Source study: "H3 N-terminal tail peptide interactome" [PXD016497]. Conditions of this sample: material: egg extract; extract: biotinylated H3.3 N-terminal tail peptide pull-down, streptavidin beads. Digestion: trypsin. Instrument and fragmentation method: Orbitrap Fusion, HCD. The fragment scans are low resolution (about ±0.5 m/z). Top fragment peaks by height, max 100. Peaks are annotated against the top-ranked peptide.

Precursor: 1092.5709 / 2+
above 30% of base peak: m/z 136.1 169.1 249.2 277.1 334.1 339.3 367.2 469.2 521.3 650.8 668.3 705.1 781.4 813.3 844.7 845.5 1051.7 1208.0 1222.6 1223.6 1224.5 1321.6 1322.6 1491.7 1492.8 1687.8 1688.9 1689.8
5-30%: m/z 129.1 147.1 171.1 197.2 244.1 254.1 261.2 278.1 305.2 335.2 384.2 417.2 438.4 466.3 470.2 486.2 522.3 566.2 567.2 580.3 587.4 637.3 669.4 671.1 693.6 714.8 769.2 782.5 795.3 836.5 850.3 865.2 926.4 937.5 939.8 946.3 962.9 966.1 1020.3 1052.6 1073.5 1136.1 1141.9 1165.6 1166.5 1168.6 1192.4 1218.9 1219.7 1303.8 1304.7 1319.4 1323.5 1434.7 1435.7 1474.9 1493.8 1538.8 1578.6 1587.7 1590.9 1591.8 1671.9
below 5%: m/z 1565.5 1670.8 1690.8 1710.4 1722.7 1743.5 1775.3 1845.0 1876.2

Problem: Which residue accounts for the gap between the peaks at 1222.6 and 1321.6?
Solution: gap=99.0; residue=valine (V); residue mass=99.1

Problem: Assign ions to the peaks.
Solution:
* 147.1 = y1+
* 305.2 = y3+
* 521.3 = y5+
* 668.3 = y6+
* 781.4 = y7+
* 937.5 = y9+
* 1165.6 = y11+
* 1222.6 = y12+
* 1321.6 = y13+
* 1434.7 = y14+
* 1491.7 = y15+
* 1590.9 = y16+
* 1687.8 = y17+
* 844.7 = y17++
* 926.4 = y18++
* 277.1 = b2+
* 334.1 = b3+
* 1304.7 = b13+
* 129.1 = y1-H2O+
* 417.2 = y4-NH3+
* 1303.8 = y13-H2O+
* 1670.8 = y17-NH3+
* 249.2 = a2+
* 469.2 = a4+
* 566.2 = a5+
* 136.1 = imm. Y
* 522.3 = y5+ isotope
* 669.4 = y6+ isotope
* 782.5 = y7+ isotope
* 1166.5 = y11+ isotope
* 1223.6 = y12+ isotope
* 1322.6 = y13+ isotope
* 1435.7 = y14+ isotope
* 1492.8 = y15+ isotope
* 1688.9 = y17+ isotope

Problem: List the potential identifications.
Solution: IYGYPVGIVGNNGVLFSESAK
ID confidence: 0.99

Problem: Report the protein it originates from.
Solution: Methylcrotonoyl-CoA carboxylase beta chain, mitochondrial (mccc2.S, A2VD97), residues 361 to 381.